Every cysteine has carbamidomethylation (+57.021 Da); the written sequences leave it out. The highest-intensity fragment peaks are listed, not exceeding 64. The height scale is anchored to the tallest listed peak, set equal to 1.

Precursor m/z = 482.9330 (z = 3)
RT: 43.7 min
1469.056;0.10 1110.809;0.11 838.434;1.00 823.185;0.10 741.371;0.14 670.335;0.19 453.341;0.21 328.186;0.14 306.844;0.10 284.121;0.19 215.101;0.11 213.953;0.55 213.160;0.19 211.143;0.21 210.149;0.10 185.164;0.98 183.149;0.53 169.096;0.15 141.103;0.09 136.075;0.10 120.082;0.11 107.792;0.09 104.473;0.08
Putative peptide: LVDAPLPAWTHAR
Match confidence: high
Elemental formula: C67H103N19O17
Calculated monoisotopic mass: 1445.7779 Da
Explained intensity: 70%
Bonds covered: 5 of 12
Species: Mycobacterium tuberculosis
Neutral mass: 1445.777 Da
Order taken from the database: L1-V2, A4-L6, W9-R13
Fragment assignments: 670.34: y5; 741.37: y6; 838.43: y7; 213.16: b2; 328.19: b3; 185.16: a2; 141.10: AP-CO internal; 169.10: AP internal; 183.15: PL-CO internal; 211.14: PL internal; 215.10: VD internal; 284.12: DAP internal

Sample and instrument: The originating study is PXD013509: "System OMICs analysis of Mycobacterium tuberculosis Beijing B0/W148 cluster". Sample source (organism): Mycobacterium tuberculosis. Conditions of this sample: material: cells; medium: Middlebrook 7H9 with OADC; extract: whole-cell lysate, in-gel trypsin digest. Peptides were generated by digestion with trypsin. Data were collected on Q Exactive.